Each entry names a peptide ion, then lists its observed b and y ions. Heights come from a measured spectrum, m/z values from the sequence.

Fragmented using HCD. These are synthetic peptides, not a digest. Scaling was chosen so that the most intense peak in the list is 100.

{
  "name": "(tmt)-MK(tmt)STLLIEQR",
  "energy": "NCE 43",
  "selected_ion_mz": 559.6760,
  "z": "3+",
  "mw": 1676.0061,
  "data": [[175.119, 60.0, "y1"], [303.178, 100.0, "y2"], [359.738, 6.0, "b2++"], [361.211, 13.0, "b1"], [403.254, 10.0, "b3++"], [432.220, 7.0, "y3"], [453.778, 69.0, "b4++"], [510.320, 98.0, "b5++"], [545.304, 10.0, "y4"], [566.862, 75.0, "b6++"], [623.404, 13.0, "b7++"], [658.388, 11.0, "y5"], [658.909, 7.0, "y9++"], [687.925, 8.0, "b8++"], [718.469, 1.0, "b2"], [771.472, 8.0, "y6"], [872.520, 4.0, "y7"], [906.548, 3.0, "b4"], [959.552, 10.0, "y8"], [1019.632, 4.0, "b5"], [1132.716, 3.0, "b6"]]
}

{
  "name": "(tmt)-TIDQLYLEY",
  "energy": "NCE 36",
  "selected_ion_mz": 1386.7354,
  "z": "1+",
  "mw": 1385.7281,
  "data": [[331.218, 27.0, "b1"], [444.302, 11.0, "b2"], [559.329, 100.0, "b3"], [687.387, 78.0, "b4"], [800.472, 41.0, "b5"], [963.535, 22.0, "b6"], [1076.619, 4.0, "b7"], [1205.661, 2.0, "b8"]]
}

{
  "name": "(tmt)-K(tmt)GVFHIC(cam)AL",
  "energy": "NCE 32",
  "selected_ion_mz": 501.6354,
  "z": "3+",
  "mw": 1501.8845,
  "data": [[132.102, 2.0, "y1"], [203.139, 2.0, "y2"], [363.170, 5.0, "y3"], [372.263, 6.0, "b3++"], [445.797, 37.0, "b4++"], [514.326, 100.0, "b5++"], [570.868, 15.0, "b6++"], [650.884, 2.0, "b7++"], [890.586, 2.0, "b4"]]
}

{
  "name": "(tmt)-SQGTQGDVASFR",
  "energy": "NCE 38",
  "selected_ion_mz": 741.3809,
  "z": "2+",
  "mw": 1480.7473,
  "data": [[175.119, 73.0, "y1"], [317.202, 44.0, "b1"], [322.187, 13.0, "y2"], [409.219, 11.0, "y3"], [445.261, 26.0, "b2"], [480.257, 12.0, "y4"], [502.282, 13.0, "b3"], [579.325, 100.0, "y5"], [603.330, 15.0, "b4"], [694.352, 3.0, "y6"], [731.389, 10.0, "b5"], [751.373, 8.0, "y7"], [788.410, 4.0, "b6"], [879.432, 5.0, "y8"], [903.437, 58.0, "b7"], [980.480, 4.0, "y9"], [1002.505, 10.0, "b8"], [1037.501, 12.0, "y10"], [1073.542, 8.0, "b9"], [1160.574, 5.0, "b10"], [1165.560, 6.0, "y11"], [1307.643, 4.0, "b11"]]
}

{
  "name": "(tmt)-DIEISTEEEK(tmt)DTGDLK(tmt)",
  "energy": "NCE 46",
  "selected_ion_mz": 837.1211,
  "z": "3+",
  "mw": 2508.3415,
  "data": [[345.197, 100.0, "b1"], [376.276, 22.0, "y1"], [458.281, 26.0, "b2"], [489.360, 28.0, "y2"], [587.324, 59.0, "b3"], [604.387, 2.0, "y3"], [661.408, 4.0, "y4"], [700.408, 11.0, "b4"], [762.456, 6.0, "y5"], [787.440, 6.0, "b5"], [877.483, 3.0, "y6"], [888.488, 2.0, "b6"], [1017.530, 3.0, "b7"], [1146.573, 2.0, "b8"]]
}